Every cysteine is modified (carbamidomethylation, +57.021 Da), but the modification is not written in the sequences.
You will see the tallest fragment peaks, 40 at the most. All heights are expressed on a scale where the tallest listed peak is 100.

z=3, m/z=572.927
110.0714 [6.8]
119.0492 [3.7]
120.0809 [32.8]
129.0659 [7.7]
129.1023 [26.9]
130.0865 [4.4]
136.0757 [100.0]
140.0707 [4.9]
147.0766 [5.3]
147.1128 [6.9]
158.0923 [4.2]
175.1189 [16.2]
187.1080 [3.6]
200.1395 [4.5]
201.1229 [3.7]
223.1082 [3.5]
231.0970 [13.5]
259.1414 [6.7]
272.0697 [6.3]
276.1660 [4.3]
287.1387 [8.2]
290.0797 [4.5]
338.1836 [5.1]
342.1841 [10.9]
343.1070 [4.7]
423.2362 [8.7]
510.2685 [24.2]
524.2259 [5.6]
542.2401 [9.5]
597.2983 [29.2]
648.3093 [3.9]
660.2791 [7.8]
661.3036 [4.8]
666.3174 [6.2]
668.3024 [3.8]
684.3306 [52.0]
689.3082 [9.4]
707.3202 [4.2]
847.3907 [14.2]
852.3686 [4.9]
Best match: ECAKAFYYSSSFTR
How sure: very strong, 99%
Calculated monoisotopic mass: 1715.7614 Da; Measured neutral mass: 1715.759 Da
Fragment matches: 120.0809 [imm(F)], 136.0757 [imm(Y)], 158.0923 [y1-NH3], 175.1189 [y1], 200.1395 [int AK], 259.1414 [y2-NH3], 272.0697 [b2-H2O], 276.1660 [y2], 290.0797 [b2], 343.1070 [b3-H2O], 423.2362 [y3], 510.2685 [y4], 542.2401 [b5-H2O], 597.2983 [y5], 666.3174 [y6-H2O], 684.3306 [y6], 689.3082 [b6-H2O], 707.3202 [b6], 847.3907 [y7], 852.3686 [b7-H2O]

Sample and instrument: The sample: run type: standard. The fragmentation method was HCD. These are synthetic peptides, not a digest.